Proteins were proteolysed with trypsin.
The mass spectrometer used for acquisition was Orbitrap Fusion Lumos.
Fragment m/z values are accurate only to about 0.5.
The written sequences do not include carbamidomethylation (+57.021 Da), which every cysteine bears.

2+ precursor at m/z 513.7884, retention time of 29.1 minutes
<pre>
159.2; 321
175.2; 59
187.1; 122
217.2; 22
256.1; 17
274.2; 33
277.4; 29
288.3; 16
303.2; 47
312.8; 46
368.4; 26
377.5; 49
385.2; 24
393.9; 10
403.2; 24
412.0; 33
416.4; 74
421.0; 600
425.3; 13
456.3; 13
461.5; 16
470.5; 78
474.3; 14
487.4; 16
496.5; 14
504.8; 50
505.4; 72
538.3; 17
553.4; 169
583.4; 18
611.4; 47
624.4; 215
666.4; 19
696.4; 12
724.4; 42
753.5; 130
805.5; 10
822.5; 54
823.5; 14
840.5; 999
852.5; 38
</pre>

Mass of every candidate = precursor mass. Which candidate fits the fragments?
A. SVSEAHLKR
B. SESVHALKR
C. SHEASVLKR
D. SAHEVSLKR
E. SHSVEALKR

A

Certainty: 99%
Annotation:
  175.2 y(1)
  303.2 y(2)
  416.4 y(3)
  553.4 y(4)
  277.4 y(4)++
  624.4 y(5)
  312.8 y(5)++
  753.5 y(6)
  377.5 y(6)++
  840.5 y(7)
  421.0 y(7)++
  470.5 y(8)++
  187.1 b(2)
  274.2 b(3)
  403.2 b(4)
  474.3 b(5)
  611.4 b(6)
  724.4 b(7)
  852.5 b(8)
  822.5 y(7)-H2O
  385.2 b(4)-H2O
  456.3 b(5)-H2O
  159.2 a(2)
  504.8 precursor-H2O++